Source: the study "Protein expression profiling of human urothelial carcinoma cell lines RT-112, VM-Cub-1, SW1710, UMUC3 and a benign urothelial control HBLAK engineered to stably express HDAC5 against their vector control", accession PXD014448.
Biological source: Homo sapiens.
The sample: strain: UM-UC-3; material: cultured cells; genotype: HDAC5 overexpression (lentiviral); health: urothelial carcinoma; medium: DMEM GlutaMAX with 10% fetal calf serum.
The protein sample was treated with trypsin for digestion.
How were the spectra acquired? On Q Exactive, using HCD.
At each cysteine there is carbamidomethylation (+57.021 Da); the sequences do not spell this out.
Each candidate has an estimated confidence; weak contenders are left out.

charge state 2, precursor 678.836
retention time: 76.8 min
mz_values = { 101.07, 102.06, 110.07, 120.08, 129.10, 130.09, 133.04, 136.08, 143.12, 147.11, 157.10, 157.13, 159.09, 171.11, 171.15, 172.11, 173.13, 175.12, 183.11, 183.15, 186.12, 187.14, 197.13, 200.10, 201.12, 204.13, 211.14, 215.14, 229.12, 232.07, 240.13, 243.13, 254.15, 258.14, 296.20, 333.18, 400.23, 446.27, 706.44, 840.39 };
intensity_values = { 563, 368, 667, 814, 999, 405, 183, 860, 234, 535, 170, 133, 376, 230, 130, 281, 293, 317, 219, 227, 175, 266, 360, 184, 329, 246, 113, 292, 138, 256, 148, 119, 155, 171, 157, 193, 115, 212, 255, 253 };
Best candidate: unidentified
Measured neutral mass: 1355.657 Da